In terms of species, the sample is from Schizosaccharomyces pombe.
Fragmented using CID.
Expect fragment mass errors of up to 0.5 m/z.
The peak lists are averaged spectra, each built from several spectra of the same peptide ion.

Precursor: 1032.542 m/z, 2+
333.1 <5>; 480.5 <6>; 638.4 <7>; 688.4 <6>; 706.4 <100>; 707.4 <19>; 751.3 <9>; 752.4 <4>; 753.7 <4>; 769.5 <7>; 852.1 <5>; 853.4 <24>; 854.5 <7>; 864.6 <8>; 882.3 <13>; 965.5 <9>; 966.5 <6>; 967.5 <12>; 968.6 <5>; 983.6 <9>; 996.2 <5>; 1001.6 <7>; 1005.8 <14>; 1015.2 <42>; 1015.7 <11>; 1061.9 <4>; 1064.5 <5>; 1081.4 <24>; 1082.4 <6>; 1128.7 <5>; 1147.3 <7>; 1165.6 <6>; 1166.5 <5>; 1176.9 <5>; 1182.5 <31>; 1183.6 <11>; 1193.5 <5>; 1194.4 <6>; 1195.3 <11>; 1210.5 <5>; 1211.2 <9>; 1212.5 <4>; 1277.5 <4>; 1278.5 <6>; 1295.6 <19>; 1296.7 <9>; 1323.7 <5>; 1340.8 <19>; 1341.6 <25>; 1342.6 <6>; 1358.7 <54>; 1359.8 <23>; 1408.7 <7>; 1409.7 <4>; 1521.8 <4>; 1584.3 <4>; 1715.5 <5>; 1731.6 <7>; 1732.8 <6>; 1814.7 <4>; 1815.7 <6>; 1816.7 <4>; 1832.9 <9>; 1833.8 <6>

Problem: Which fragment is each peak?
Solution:
- 333.1: y3
- 638.4: b6-H2O
- 688.4: y6-H2O
- 706.4: y6
- 707.4: y6 M+1
- 751.3: b7-H2O
- 769.5: b7
- 853.4: y7
- 864.6: b8-H2O
- 882.3: b8
- 965.5: b9-H2O
- 967.5: y8
- 968.6: y8 M+1
- 983.6: b9
- 1064.5: y9-NH3
- 1081.4: y9
- 1082.4: y9 M+1
- 1165.6: y10-NH3
- 1166.5: y10-NH3 M+1
- 1182.5: y10
- 1183.6: y10 M+1
- 1193.5: b11-H2O
- 1277.5: y11-H2O
- 1278.5: y11-NH3
- 1295.6: y11
- 1296.7: y11 M+1
- 1340.8: b12-H2O
- 1341.6: b12-NH3
- 1342.6: b12-NH3 M+1
- 1358.7: b12
- 1359.8: b12 M+1
- 1408.7: y12
- 1409.7: y12 M+1
- 1521.8: y13
- 1832.9: b16
- 1833.8: b16 M+1

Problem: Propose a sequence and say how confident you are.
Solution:
1) EALTQLLLTNNFPEFTGR - 99%

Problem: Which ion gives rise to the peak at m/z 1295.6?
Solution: Ion: y11. m/z: 1295.6. Corresponds to the last 11 residues (LTNNFPEFTGR), charge 1+.

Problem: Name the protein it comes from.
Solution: Glutamate synthase [NADH] (glt1, Q9C102), residues 1690 to 1707.

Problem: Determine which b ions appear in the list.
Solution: b7, b8, b9, b12 and b16.

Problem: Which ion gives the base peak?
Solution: That's y6 at m/z 706.4, in other words the last 6 residues (PEFTGR), charge 1+.